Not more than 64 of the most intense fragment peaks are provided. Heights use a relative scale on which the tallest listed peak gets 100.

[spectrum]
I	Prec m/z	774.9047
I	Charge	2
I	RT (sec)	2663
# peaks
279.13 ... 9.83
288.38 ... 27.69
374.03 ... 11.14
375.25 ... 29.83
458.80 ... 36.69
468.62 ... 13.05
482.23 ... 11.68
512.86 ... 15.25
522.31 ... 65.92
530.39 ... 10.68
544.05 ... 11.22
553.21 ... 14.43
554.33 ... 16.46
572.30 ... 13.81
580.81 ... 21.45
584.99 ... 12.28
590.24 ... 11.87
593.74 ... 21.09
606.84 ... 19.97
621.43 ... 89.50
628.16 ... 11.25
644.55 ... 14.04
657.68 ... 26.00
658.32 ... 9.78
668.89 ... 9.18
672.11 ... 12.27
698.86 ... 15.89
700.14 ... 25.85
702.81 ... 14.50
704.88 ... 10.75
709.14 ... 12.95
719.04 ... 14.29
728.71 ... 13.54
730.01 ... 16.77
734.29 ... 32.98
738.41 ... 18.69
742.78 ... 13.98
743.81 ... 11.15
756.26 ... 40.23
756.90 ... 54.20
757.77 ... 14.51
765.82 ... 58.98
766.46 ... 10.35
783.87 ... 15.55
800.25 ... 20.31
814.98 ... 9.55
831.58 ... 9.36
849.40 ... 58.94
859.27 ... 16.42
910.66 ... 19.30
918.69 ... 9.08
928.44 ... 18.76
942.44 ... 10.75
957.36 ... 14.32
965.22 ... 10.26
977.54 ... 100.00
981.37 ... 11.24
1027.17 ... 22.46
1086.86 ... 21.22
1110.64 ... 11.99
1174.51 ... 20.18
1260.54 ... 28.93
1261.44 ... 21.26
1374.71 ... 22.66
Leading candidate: LTDELQDIVM[+15.9949]SIR, probability 99%
Formula: C65H113N17O24S; Calculated monoisotopic mass: 1547.7865 Da; Mass error: +5.4 ppm; Intensity explained: 42%; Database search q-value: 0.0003; Measured neutral mass: 1547.795 Da
Ion assignments: y2 at 288.38, y3 at 375.25, y4 at 522.31, b5-H2O at 554.33, b5 at 572.30, y5 at 621.43, b6 at 700.14, y6 at 734.29, p-H2O^2+ at 765.82, y7 at 849.40, b8 at 928.44, y8 at 977.54, b10 at 1174.51, b12 at 1374.71

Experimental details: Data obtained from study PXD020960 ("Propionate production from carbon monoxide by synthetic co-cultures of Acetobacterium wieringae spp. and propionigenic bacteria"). Species in the dataset: Acetobacterium wieringae and Anaerotignum neopropionicum DSM 3847. Sample conditions: strain: Acetobacterium wieringae strain JM + Anaerotignum neopropionicum DSM 3847; material: cell pellet; treatment: carbon monoxide with 20 mM acetate; medium: basal medium with 1 mM formate, 0.1 g/L yeast extract, 20 mM acetate, CO/N2/CO2 (50:30:20) headspace; time: day 4; extract: SDS lysate, in-gel trypsin digest; fraction: gel slice 1. Protein cleavage by trypsin. Spectra from LTQ Orbitrap, fragmentation method CID. Expect fragment mass errors of up to 0.5 m/z.